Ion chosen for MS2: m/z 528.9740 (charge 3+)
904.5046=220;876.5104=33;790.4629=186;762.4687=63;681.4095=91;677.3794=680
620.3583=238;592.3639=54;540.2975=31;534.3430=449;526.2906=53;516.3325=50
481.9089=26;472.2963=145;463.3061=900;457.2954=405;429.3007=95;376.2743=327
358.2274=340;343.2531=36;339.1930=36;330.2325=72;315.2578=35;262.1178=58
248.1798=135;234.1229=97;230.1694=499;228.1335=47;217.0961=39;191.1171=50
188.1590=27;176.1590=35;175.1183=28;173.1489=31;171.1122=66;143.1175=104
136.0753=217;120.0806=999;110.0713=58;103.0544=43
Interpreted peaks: {"y1 +K[TMT6plex]": 376.2743, "y2 +S": 463.3061, "y3 +A": 534.3430, "y4 +F": 681.4095, "b1 +[TMT6plex]-Q": 358.2274, "b2 +V": 457.2954, "b3 +Y": 620.3583, "b4 +G": 677.3794, "b5 +L": 790.4629, "b6 +N": 904.5046, "y3-H2O": 516.3325, "a1": 330.2325, "a2": 429.3007, "a3": 592.3639, "a5": 762.4687, "a6": 876.5104, "int GL-CO": 143.1175, "int GL": 171.1122, "int LN": 228.1335, "int NF-CO": 234.1229, "int NF": 262.1178, "imm. F": 120.0806, "imm. Y": 136.0753, "tag ion": 230.1694}
Candidates:
1) [TMT6plex]-QVYGLNFASK[TMT6plex] (0.99)
PTMs: a TMT 6/10/11-plex tag on the N-terminus and a TMT 6/10/11-plex tag on K10
Error: -4.8 ppm
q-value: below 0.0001
Taxon: Mus musculus
Order not shown by the fragments: none

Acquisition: Species of origin: Mus musculus. Experimental condition: material: CD4+ T cell blasts; extract: streptavidin affinity purification; mixed: p110δ-AviTag vs control pull-down, unstimulated vs TCR-stimulated. Proteins were digested with trypsin. MS/MS on Q Exactive Plus, fragmentation by HCD.